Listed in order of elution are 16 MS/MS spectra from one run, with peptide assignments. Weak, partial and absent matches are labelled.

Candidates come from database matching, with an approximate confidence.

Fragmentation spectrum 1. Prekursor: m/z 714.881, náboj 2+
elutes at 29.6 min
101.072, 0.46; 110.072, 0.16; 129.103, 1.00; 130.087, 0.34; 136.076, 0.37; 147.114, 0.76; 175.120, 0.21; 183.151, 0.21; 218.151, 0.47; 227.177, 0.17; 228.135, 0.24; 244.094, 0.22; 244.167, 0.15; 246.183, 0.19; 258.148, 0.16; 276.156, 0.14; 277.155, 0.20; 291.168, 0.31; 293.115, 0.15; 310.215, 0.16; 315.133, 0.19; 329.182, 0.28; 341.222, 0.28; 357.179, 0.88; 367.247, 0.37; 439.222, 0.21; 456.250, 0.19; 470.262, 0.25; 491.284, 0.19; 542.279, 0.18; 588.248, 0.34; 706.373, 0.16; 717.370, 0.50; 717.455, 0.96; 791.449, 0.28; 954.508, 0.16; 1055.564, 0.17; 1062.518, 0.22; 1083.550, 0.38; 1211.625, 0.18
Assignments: 147.114 = y(1) | 218.151 = y(2) | 1062.518 = y(9) | 367.247 = b(3) | 791.449 = b(7) | 954.508 = b(8) | 1083.550 = b(9) | 542.279 = b(9)^2+ | 1211.625 = b(10) | 129.103 = y(1)-H2O | 130.087 = y(1)-NH3 | 329.182 = y(3)-NH3 | 183.151 = a(2) | 1055.564 = a(9) | 706.373 = parent-NH3^2+ | 101.072 = Imm-Q | 136.076 = Imm-Y
Candidate: PIRPPTEYEQAK - 99%
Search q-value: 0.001
Source protein: Mitochondrial 37S ribosomal protein PET123 (CAALFM_C600550WA, Q59NG6)

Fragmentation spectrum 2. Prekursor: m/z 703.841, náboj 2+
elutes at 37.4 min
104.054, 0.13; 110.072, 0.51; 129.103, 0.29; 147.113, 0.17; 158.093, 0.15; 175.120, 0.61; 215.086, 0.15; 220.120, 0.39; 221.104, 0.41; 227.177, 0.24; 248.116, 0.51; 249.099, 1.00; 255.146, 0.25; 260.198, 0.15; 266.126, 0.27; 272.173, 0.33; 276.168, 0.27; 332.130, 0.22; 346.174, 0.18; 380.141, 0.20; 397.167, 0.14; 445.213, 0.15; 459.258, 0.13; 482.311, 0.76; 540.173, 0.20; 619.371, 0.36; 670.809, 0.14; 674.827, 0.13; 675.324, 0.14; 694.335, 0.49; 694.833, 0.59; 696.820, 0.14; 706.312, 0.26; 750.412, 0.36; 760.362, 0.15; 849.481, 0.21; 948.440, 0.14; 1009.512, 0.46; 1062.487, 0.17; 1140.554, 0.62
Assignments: 175.120 = y(1) | 272.173 = y(2) | 482.311 = y(4) | 619.371 = y(5) | 750.412 = y(6) | 849.481 = y(7) | 1009.512 = y(8) | 1140.554 = y(9) | 266.126 = b(2) | 397.167 = b(3) | 158.093 = y(1)-NH3 | 255.146 = y(2)-NH3 | 248.116 = b(2)-H2O | 249.099 = b(2)-NH3 | 380.141 = b(3)-NH3 | 540.173 = b(4)-NH3 | 694.335 = parent-H2O^2+ | 694.833 = parent-NH3^2+ | 104.054 = Imm-M | 110.072 = Imm-H
Candidate: QHMC(+57.02)VMHPLPR selected as M+1 - 99%
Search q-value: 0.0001
Source protein: Pyrimidine-specific carbamoyl phosphate synthase-aspartate carbamoyl transferase (URA2, A0A1D8PTD1)

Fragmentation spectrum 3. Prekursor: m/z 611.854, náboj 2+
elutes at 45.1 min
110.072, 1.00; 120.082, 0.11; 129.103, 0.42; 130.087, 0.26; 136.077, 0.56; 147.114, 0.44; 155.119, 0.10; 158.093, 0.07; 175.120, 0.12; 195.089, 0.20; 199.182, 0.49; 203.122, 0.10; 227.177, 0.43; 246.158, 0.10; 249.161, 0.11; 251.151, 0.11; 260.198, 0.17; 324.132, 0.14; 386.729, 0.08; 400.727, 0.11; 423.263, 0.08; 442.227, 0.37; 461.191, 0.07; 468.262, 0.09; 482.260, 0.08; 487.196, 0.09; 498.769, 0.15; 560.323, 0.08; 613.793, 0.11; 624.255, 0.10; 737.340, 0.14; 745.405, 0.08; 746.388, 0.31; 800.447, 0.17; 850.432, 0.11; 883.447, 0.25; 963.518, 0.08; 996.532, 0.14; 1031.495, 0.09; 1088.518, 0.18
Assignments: 147.114 = y(1) | 260.198 = y(2) | 423.263 = y(3) | 560.323 = y(4) | 746.388 = y(6) | 883.447 = y(7) | 442.227 = y(7)^2+ | 996.532 = y(8) | 498.769 = y(8)^2+ | 227.177 = b(2) | 800.447 = b(7) | 400.727 = b(7)^2+ | 963.518 = b(8) | 482.260 = b(8)^2+ | 129.103 = y(1)-H2O | 130.087 = y(1)-NH3 | 199.182 = a(2) | 195.089 = int(HG) | 251.151 = int(LH) | 324.132 = int(HGE) | 461.191 = int(HGEH) | 487.196 = int(GEHY) | 110.072 = Imm-H | 136.077 = Imm-Y
Candidate: LLLHGEHYLK - 99%
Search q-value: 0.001
Source protein: Peroxisomal hydratase-dehydrogenase-epimerase (FOX2, A0A1D8PJ13)

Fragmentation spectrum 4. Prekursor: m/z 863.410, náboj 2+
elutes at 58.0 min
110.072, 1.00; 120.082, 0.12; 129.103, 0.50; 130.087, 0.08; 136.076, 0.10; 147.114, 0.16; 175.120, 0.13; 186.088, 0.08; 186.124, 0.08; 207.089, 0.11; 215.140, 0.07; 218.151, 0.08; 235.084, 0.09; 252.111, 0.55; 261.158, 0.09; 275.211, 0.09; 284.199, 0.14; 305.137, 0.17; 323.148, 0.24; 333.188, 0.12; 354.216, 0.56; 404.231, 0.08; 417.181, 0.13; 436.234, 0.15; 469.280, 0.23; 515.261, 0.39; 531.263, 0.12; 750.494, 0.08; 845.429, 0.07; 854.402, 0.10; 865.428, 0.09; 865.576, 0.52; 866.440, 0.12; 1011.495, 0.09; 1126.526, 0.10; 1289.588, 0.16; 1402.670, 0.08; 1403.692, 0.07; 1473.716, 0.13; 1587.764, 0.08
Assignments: 147.114 = y(1) | 275.211 = y(2) | 1011.495 = y(8) | 1126.526 = y(9) | 1289.588 = y(10) | 1402.670 = y(11) | 1473.716 = y(12) | 1587.764 = y(13) | 252.111 = b(2) | 323.148 = b(3) | 436.234 = b(4) | 129.103 = y(1)-H2O | 130.087 = y(1)-NH3 | 235.084 = b(2)-NH3 | 305.137 = b(3)-H2O | 854.402 = parent-NH3^2+ | 186.088 = int(NA) | 110.072 = Imm-H | 120.082 = Imm-F | 136.076 = Imm-Y
Candidate: HNALYDNSLDC(+57.02)FKK selected as M+1 - 99%
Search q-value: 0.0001
Source protein: Mitochondrial aspartate-glutamate transporter AGC1 (AGC1, Q5AL11)

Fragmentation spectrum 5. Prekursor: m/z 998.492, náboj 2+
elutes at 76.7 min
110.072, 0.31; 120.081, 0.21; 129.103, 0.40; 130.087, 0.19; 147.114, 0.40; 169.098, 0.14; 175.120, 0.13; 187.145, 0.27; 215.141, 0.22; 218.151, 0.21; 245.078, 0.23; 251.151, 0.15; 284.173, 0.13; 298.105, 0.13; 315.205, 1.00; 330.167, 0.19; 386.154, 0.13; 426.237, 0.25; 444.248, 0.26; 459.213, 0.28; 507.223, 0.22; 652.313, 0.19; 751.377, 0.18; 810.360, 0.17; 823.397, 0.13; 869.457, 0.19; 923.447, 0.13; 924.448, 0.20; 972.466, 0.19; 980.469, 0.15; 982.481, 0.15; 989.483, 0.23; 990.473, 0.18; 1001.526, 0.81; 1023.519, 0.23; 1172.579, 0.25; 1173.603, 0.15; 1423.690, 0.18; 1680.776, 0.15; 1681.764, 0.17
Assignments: 147.114 = y(1) | 218.151 = y(2) | 315.205 = y(3) | 444.248 = y(4) | 972.466 = y(9) | 1172.579 = y(11) | 1423.690 = y(13) | 215.141 = b(2) | 330.167 = b(3) | 459.213 = b(4) | 823.397 = b(7) | 924.448 = b(8) | 1023.519 = b(9) | 1680.776 = b(15) | 129.103 = y(1)-H2O | 130.087 = y(1)-NH3 | 426.237 = y(4)-H2O | 187.145 = a(2) | 989.483 = parent-NH3^2+ | 169.098 = int(PA) | 245.078 = int(DE) | 110.072 = Imm-H
Candidate: TLDEINHTVANDLDEPAK selected as M+1 - 99%
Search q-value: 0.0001
Source protein: SAM complex subunit (SAM35, A0A1D8PFY3)

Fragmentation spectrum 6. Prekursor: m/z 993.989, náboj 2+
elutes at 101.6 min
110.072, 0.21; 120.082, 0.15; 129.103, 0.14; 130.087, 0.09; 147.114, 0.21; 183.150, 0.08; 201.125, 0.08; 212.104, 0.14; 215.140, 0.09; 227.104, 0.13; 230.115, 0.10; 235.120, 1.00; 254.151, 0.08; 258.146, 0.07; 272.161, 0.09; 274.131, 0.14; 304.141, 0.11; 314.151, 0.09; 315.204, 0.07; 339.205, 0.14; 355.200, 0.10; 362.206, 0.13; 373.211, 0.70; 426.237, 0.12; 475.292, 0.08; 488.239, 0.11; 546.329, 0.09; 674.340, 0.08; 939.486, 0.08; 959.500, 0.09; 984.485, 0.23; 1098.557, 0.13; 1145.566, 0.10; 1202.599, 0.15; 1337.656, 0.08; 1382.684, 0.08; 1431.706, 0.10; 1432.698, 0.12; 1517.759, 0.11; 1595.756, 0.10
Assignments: 147.114 = y(1) | 373.211 = y(3) | 488.239 = y(4) | 674.340 = y(6) | 1517.759 = y(14) | 235.120 = b(2) | 129.103 = y(1)-H2O | 130.087 = y(1)-NH3 | 258.146 = y(2)-H2O | 355.200 = y(3)-H2O | 304.141 = b(3)-H2O | 1595.756 = b(15)-H2O | 984.485 = parent-H2O^2+ | 227.104 = int(PE) | 339.205 = int(PLQ) | 426.237 = int(PLQS) | 110.072 = Imm-H | 120.082 = Imm-F
Candidate: HPSFPLQSGDVFSVDPEK selected as M+1 - 90%
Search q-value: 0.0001
Source protein: Small ribosomal subunit protein uS4m (CAALFM_CR04140WA, Q5A6Q6)

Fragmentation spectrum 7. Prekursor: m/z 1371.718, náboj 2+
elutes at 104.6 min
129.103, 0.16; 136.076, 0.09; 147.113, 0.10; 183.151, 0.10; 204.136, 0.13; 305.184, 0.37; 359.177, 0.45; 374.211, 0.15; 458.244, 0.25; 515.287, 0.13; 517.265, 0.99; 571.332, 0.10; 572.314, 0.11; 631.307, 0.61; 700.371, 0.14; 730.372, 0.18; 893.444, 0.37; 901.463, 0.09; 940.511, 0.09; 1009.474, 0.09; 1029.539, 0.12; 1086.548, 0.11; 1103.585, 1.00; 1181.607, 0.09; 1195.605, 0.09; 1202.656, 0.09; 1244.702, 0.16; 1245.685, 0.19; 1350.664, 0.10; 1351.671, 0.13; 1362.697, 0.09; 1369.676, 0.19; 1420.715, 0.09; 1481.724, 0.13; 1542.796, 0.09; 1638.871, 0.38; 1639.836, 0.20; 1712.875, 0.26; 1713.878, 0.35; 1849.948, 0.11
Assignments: 147.113 = y(1) | 204.136 = y(2) | 305.184 = y(3) | 517.265 = y(5) | 631.307 = y(6) | 730.372 = y(7) | 893.444 = y(8) | 1103.585 = y(10) | 1202.656 = y(11) | 1712.875 = y(16) | 359.177 = b(3) | 458.244 = b(4) | 571.332 = b(5) | 700.371 = b(6) | 901.463 = b(8) | 1029.539 = b(9) | 1369.676 = b(12) | 1638.871 = b(15) | 129.103 = y(1)-H2O | 1086.548 = y(10)-NH3 | 1351.671 = b(12)-H2O | 1362.697 = parent-NH3^2+ | 374.211 = int(PIY) | 136.076 = Imm-Y | 1713.878 = y(16) iso1
Candidate: VMQVLESNKPQDGLVPIYVNPDTGK selected as M+1 - 98%
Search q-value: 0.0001
Source protein: Mannosyl-oligosaccharide 1,2-alpha-mannosidase (MNS1, Q8J0Q0)

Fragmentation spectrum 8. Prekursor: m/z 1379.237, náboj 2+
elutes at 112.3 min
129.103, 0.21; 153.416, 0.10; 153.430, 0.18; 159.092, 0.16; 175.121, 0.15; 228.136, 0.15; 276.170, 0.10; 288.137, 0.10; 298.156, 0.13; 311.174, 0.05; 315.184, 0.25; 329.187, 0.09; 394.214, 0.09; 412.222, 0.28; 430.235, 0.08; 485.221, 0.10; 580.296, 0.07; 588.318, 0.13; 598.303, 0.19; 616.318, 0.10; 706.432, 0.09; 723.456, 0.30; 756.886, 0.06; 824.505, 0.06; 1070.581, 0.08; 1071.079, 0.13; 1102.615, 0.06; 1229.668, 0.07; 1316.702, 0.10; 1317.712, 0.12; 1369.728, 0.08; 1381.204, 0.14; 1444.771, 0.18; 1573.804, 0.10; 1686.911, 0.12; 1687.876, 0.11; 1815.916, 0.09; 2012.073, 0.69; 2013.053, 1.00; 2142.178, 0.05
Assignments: 175.121 = y(1) | 723.456 = y(7) | 824.505 = y(8) | 1229.668 = y(13) | 1316.702 = y(14) | 1444.771 = y(16) | 1573.804 = y(17) | 1686.911 = y(18) | 1815.916 = y(19) | 2012.073 = y(21) | 1070.581 = y(22)^2+ | 228.136 = b(2) | 329.187 = b(3) | 430.235 = b(4) | 616.318 = b(5) | 706.432 = y(7)-NH3 | 311.174 = b(3)-H2O | 412.222 = b(4)-H2O | 598.303 = b(5)-H2O | 588.318 = a(5) | 1369.728 = parent-NH3^2+ | 288.137 = int(TW) | 315.184 = int(WK) | 159.092 = Imm-W | 1071.079 = y(22)^2+ iso1 | 1317.712 = y(14) iso1
Candidate: INTTWKPVELEGASGAGGYTPPIGAIR selected as M+2 - 99%
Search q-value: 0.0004
Source protein: Tricalbin (TCB1, A0A1D8PEY6)

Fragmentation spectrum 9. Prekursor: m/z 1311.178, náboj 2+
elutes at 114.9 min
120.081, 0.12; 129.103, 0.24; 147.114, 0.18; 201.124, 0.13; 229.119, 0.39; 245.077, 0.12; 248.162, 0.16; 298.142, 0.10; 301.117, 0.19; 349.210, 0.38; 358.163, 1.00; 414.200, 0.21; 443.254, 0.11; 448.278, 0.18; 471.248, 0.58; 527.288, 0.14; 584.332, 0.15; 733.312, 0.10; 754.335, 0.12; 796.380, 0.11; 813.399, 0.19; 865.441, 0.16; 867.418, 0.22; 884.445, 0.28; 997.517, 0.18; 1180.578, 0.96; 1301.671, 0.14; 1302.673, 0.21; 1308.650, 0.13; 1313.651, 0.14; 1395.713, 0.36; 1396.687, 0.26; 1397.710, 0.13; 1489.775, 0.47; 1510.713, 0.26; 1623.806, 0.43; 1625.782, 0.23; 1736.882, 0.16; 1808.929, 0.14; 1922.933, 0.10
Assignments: 147.114 = y(1) | 248.162 = y(2) | 349.210 = y(3) | 448.278 = y(4) | 865.441 = y(8) | 1180.578 = y(11) | 1308.650 = y(12) | 1395.713 = y(13) | 1510.713 = y(14) | 1623.806 = y(15) | 1736.882 = y(16) | 1922.933 = y(18) | 229.119 = b(2) | 358.163 = b(3) | 471.248 = b(4) | 584.332 = b(5) | 813.399 = b(7) | 884.445 = b(8) | 997.517 = b(9) | 129.103 = y(1)-H2O | 796.380 = b(7)-NH3 | 867.418 = b(8)-NH3 | 201.124 = a(2) | 443.254 = a(4) | 1301.671 = parent-H2O^2+ | 245.077 = int(DE) | 301.117 = int(NDA) | 414.200 = int(LNDA)
Candidate: LDELLNDAIIDSKPSMGSC(+57.02)IVTTK selected as M+1 - 99%
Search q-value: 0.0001

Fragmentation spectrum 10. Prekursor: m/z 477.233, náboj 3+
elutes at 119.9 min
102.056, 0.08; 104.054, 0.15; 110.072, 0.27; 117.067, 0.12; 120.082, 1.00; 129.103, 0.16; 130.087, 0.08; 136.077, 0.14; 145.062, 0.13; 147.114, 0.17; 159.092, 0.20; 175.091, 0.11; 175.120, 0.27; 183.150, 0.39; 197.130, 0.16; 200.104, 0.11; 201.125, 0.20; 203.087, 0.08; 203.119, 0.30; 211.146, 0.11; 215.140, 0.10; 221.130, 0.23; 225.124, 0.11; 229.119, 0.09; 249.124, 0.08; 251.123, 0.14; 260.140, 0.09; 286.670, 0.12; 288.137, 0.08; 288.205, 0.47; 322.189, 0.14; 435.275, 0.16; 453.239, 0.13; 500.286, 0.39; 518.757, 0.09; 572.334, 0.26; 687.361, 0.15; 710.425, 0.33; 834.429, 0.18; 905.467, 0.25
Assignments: 175.120 = y(1) | 322.189 = y(2) | 435.275 = y(3) | 572.334 = y(4) | 286.670 = y(4)^2+ | 687.361 = y(5) | 834.429 = y(6) | 905.467 = y(7) | 453.239 = y(7)^2+ | 518.757 = y(8)^2+ | 145.062 = b(2) | 117.067 = a(2) | 175.091 = int(MA-CO) | 203.087 = int(MA) | 221.130 = int(TF-CO) | 249.124 = int(TF) | 104.054 = Imm-M | 110.072 = Imm-H | 120.082 = Imm-F
Candidate: SGTFMAFDHLFR selected as M+1 - 99%
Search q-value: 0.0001
Source protein: protein-tyrosine-phosphatase (PTP1, Q5A399)

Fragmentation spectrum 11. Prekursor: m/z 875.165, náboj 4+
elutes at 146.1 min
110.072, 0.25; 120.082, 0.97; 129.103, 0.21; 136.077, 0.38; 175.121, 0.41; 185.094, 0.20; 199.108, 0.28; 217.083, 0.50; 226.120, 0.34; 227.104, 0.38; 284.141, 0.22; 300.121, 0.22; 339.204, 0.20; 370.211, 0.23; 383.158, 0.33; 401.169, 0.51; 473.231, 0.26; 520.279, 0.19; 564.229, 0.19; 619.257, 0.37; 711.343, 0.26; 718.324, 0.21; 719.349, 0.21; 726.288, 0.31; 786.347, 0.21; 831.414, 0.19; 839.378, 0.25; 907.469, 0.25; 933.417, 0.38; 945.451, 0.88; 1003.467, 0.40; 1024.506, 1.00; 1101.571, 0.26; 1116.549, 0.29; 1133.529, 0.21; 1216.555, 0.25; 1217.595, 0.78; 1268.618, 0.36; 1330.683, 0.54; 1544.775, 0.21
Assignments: 175.121 = y(1) | 719.349 = y(6) | 945.451 = y(8) | 473.231 = y(8)^2+ | 1133.529 = y(10) | 786.347 = b(6) | 933.417 = b(7) | 1216.555 = b(9) | 110.072 = Imm-H | 120.082 = Imm-F | 136.077 = Imm-Y
Candidate: YHENIEFPWPEPQALEDGPLSTPENVAMER selected as M+2 - 60%; anything else - 40%

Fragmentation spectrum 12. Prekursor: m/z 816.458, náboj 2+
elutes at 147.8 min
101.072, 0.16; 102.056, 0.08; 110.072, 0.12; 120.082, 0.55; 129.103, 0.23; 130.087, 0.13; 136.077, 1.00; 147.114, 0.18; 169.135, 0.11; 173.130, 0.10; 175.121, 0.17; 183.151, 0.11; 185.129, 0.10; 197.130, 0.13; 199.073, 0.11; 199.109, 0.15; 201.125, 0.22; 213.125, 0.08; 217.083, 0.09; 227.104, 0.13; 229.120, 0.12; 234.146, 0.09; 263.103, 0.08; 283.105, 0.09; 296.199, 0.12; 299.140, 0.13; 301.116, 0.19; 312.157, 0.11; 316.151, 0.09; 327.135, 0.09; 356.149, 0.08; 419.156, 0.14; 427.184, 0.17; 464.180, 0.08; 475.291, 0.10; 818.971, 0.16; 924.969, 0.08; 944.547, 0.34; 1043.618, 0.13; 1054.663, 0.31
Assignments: 147.114 = y(1) | 1054.663 = y(10) | 301.116 = b(3) | 464.180 = b(4) | 129.103 = y(1)-H2O | 130.087 = y(1)-NH3 | 201.125 = y(2)-NH3 | 283.105 = b(3)-H2O | 101.072 = a(1) | 296.199 = int(PVV) | 316.151 = int(DTV) | 136.077 = Imm-Y
Candidate: QGDYLPVVIDTVLAK selected as M+1 - 40%; anything else - 60%

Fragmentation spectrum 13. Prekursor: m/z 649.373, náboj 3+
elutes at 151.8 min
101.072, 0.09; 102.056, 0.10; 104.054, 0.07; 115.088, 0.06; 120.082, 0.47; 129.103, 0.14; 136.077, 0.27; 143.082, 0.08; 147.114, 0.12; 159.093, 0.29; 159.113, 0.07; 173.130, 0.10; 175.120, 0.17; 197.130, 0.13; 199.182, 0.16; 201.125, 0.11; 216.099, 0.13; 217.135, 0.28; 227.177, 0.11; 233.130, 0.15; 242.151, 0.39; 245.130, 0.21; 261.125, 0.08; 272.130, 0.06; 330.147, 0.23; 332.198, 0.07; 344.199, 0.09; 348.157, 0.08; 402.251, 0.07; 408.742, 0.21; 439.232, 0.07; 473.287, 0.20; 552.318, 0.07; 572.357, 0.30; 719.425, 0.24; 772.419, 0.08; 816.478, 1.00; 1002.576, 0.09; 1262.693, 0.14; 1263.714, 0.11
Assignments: 175.120 = y(1) | 402.251 = y(3) | 473.287 = y(4) | 572.357 = y(5) | 719.425 = y(6) | 816.478 = y(7) | 408.742 = y(7)^2+ | 1002.576 = y(9) | 1262.693 = y(11) | 242.151 = b(3) | 552.318 = b(7)-H2O | 101.072 = a(2) | 173.130 = int(LS-CO) | 197.130 = int(VP) | 199.182 = int(LL-CO) | 201.125 = int(LS) | 216.099 = int(SAG) | 217.135 = int(PF-CO) | 227.177 = int(LL) | 233.130 = int(PY-CO) | 245.130 = int(PF) | 261.125 = int(PY) | 330.147 = int(PYS-H2O) | 344.199 = int(VPF) | 348.157 = int(PYS) | 120.082 = Imm-F | 136.077 = Imm-Y
Candidate: GALLSAGLPYSVPFVALNR selected as M+1 - 99%
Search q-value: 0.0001
Source protein: acetyl-CoA C-acyltransferase (FOX3, Q5AJ90)

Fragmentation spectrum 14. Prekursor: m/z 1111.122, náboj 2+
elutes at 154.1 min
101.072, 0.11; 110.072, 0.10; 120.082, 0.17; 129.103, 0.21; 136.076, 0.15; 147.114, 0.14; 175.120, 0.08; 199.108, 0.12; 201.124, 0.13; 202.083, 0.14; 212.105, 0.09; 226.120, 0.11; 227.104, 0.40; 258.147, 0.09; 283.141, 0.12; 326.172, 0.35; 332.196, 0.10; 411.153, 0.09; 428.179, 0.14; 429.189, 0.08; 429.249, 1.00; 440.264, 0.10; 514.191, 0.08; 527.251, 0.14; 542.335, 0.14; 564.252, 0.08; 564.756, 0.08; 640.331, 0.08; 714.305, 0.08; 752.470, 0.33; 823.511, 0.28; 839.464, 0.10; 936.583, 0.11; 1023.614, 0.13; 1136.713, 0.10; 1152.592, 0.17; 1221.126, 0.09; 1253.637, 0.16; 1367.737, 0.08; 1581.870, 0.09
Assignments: 147.114 = y(1) | 332.196 = y(3) | 429.249 = y(4) | 542.335 = y(5) | 752.470 = y(7) | 823.511 = y(8) | 936.583 = y(9) | 1023.614 = y(10) | 1136.713 = y(11) | 202.083 = b(2) | 428.179 = b(4) | 527.251 = b(5) | 640.331 = b(6) | 129.103 = y(1)-H2O | 258.147 = y(2)-NH3 | 411.153 = b(4)-NH3 | 199.108 = int(PE-CO) | 201.124 = int(LS) | 212.105 = int(NP) | 227.104 = int(PE) | 283.141 = int(PGQ) | 326.172 = int(PEV) | 101.072 = Imm-Q
Candidate: SNPEVLTDEVLSIAPILPGQK selected as M+1 - 99%
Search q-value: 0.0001
Source protein: Oxysterol-binding protein-like protein OBPa (OBPA, Q9UW25)

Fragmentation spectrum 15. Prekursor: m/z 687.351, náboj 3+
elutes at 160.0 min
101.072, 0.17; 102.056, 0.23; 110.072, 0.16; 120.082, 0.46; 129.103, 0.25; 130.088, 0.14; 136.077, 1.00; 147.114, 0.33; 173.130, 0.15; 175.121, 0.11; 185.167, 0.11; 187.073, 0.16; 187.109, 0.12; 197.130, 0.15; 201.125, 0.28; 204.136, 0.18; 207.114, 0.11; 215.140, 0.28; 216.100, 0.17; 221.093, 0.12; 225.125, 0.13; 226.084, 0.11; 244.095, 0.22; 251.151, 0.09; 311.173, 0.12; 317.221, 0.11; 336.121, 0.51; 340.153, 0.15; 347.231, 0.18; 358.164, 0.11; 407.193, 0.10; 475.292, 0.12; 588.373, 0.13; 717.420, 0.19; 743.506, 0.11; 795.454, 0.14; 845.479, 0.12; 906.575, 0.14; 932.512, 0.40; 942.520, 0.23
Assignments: 147.114 = y(1) | 347.231 = y(3) | 475.292 = y(4) | 588.373 = y(5) | 717.420 = y(6) | 845.479 = y(7) | 932.512 = y(8) | 244.095 = b(2) | 129.103 = y(1)-H2O | 130.088 = y(1)-NH3 | 226.084 = b(2)-H2O | 340.153 = b(3)-NH3 | 102.056 = a(1) | 216.100 = a(2) | 358.164 = int(DEL) | 101.072 = Imm-Q
Candidate: ENINDELGEISQELQSLK selected as M+1 - 90%
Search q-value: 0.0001
Source protein: Peroxisomal membrane protein PEX14 (PEX14, A0A1D8PSW1)

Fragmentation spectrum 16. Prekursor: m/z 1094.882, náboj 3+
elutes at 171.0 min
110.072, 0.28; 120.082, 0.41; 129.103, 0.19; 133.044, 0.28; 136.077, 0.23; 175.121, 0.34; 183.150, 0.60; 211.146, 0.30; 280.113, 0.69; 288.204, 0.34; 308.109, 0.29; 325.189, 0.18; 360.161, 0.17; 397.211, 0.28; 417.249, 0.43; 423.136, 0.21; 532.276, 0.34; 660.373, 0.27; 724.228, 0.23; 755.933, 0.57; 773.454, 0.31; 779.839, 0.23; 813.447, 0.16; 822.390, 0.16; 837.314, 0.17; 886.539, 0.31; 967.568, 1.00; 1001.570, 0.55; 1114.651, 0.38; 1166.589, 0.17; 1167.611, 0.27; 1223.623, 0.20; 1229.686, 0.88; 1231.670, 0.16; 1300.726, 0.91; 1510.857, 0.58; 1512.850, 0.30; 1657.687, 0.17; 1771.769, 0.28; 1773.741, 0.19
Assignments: 175.121 = y(1) | 288.204 = y(2) | 417.249 = y(3) | 532.276 = y(4) | 660.373 = y(5) | 773.454 = y(6) | 886.539 = y(7) | 1001.570 = y(8) | 1114.651 = y(9) | 1229.686 = y(10) | 1300.726 = y(11) | 1510.857 = y(13) | 755.933 = y(13)^2+ | 308.109 = b(2) | 423.136 = b(3) | 724.228 = b(6) | 837.314 = b(7) | 779.839 = b(13)^2+ | 1771.769 = b(15) | 133.044 = a(1) | 280.113 = a(2) | 183.150 = int(PI-CO) | 211.146 = int(PI) | 325.189 = int(NPI) | 397.211 = int(PIAD) | 110.072 = Imm-H | 120.082 = Imm-F
Candidate: C(+57.02)FDDADIIHINDEVNPIADLDIIKDELR selected as M+1 - 85%; C(+57.02)FDDADIIHINDEVN(+0.98)PIADLDIIKDELR - 10%
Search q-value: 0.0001
Source protein: Obg-like ATPase 1 (YBN5, A0A1D8PDE8)

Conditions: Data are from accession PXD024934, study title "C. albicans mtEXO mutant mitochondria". The sample under study is from Candida albicans. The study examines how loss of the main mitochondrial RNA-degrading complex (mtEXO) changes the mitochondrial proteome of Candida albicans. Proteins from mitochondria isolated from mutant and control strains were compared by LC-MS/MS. Recorded for this sample: material: isolated mitochondria; extract: FASP trypsin digest. Peptides were generated by digestion with trypsin. Recorded with HCD fragmentation (instrument: LTQ Orbitrap Elite).